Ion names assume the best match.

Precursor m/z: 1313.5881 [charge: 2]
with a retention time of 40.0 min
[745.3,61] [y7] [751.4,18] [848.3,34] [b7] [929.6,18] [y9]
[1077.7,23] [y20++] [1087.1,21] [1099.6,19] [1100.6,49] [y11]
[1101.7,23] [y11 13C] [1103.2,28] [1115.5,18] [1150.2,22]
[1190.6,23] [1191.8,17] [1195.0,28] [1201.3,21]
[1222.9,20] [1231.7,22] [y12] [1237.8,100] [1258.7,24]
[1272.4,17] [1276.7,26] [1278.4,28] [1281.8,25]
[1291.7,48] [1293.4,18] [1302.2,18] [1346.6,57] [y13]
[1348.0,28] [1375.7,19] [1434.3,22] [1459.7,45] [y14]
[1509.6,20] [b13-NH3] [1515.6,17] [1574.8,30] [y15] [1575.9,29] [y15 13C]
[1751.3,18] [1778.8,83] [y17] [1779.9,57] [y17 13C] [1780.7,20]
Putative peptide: DENNEM[Oxidation]VGFDIDMGNAIAEELGVK, very likely
PTMs: oxidation on M6; Elemental formula: C109H172N28O43S2; Calculated monoisotopic mass: 2625.1574 Da; Matched intensity: 45%; Backbone bonds with an ion: 9 of 23; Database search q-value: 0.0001; Taxon: Eubacterium limosum; Observed mass: 2625.162 Da; Order taken from the database: D1-N4, E5-V7, G8-F9, G14-N15, A16-I17, A18-K24

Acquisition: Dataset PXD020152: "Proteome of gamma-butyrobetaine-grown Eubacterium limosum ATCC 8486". Taxonomy: Eubacterium limosum. Experimental condition: strain: ATCC 8486; genome: CP019962.1; material: cells; treatment: gamma-butyrobetaine as growth substrate; dose: 50 mM; medium: defined anaerobic low salt medium. Protease: trypsin. Acquisition instrument: Orbitrap Fusion. Expect fragment mass errors of up to 0.5 m/z.